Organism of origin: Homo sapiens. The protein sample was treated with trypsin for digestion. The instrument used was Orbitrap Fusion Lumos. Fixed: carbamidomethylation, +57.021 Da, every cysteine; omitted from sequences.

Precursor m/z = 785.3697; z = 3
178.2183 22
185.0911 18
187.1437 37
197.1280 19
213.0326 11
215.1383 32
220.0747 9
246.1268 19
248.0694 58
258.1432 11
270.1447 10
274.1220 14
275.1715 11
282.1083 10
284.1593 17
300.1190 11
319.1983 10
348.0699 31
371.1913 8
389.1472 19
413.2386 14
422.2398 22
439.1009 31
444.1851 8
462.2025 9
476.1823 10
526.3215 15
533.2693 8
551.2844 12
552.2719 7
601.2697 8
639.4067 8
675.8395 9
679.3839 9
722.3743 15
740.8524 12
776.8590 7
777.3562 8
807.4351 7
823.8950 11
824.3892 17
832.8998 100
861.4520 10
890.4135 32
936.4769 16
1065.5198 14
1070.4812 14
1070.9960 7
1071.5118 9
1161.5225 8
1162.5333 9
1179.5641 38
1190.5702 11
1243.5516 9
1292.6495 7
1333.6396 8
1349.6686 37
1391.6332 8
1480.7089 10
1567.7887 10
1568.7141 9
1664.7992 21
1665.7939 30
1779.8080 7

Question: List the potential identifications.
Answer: LTSCIDPSMGLNEEQKEFQK
Confidence: very high
Not ruled out: none close

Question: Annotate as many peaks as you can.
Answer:
y14 2+ 832.8998
internal SC 248.0694
y9 1179.5641
y11 1349.6686
a2 187.1437
y15 2+ 890.4135
b2 215.1383
y14 isotope 1665.7939
y3 422.2398
y14 1664.7992
b2-H2O 197.1280
internal CID 389.1472
internal CI-CO 246.1268
internal PS 185.0911
b3-H2O 284.1593
y14-NH3 2+ 824.3892
y7 936.4769
y8 1065.5198
internal CI 274.1220
y18 2+ 1070.4812
y4 551.2844
y12 2+ 740.8524
y14-H2O 2+ 823.8950
internal DPS 300.1190
y2-NH3 258.1432
y2 275.1715
internal DPS-H2O 282.1083
internal SCID 476.1823
y12 1480.7089
y9-NH3 1162.5333
internal SC-CO 220.0747
y5 679.3839
b4 462.2025
y8 2+ 533.2693
y6 807.4351
y15 1779.8080
y10 1292.6495

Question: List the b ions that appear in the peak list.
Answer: b2 and b4.

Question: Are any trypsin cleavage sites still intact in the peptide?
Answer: Yes, 1: after K16.

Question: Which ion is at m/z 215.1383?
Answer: Assignment for m/z 215.1383: b2, i.e. the first 2 residues (LT), charge 1+.

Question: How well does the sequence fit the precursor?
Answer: The expected m/z is 785.3716, making the error -2.4 ppm.